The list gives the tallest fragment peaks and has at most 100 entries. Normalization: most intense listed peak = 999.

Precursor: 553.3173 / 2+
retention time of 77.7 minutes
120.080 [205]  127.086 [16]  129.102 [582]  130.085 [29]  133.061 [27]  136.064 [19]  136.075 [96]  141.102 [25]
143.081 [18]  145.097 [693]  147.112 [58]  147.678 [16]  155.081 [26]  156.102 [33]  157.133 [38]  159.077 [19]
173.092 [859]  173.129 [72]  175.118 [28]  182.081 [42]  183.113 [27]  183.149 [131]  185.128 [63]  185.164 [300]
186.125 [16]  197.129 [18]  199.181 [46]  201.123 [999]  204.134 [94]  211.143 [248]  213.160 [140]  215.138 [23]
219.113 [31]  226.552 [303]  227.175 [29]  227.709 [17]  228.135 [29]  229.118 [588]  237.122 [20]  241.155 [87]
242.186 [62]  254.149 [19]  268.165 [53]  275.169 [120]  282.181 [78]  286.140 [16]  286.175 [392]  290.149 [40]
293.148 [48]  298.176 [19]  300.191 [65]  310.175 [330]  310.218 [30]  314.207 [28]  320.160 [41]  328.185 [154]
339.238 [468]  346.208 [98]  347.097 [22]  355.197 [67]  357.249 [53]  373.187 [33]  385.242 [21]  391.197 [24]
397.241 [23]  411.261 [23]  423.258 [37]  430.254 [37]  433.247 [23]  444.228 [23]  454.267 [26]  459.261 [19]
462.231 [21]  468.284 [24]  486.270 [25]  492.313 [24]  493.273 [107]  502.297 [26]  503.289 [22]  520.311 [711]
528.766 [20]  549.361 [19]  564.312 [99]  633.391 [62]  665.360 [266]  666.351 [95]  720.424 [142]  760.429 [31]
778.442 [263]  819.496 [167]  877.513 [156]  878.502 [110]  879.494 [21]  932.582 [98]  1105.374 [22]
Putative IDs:
#1 DIVLTAFAAGK - 99%
Mods: none | Chemical formula: C51H84N12O15 | Calculated monoisotopic mass: 1104.6179 Da | Error: +1.9 ppm | Cleavages seen: 9 of 10 | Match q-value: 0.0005 | Taxon: Fervidobacterium changbaicum | Residues whose order the peaks leave open: D1-I2
Fragment ions: 120.080 [immonium F], 129.102 [y1-H2O], 130.085 [y1-NH3], 147.112 [y1], 186.125 [y2-H2O], 201.123 [a2], 204.134 [y2], 229.118 [b2], 268.165 [internal-LTA-H2O], 275.169 [y3], 286.175 [internal-LTA], 290.149 [internal-AFA], 300.191 [a3], 310.175 [b3-H2O], 314.207 [internal-VLT], 320.160 [internal-TAF], 328.185 [b3], 346.208 [y4], 385.242 [internal-VLTA], 391.197 [internal-TAFA], 423.258 [b4-H2O], 430.254 [y9-H2O++], 493.273 [y5], 564.312 [y6], 665.360 [y7], 760.429 [b7], 778.442 [y8], 877.513 [y9]

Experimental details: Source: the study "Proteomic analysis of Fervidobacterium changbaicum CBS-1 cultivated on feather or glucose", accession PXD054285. Sample from Fervidobacterium changbaicum. Experimental condition: strain: CBS-1; genome: CP026721. The proteins had been digested by trypsin. Instrument used: Orbitrap Exploris 480.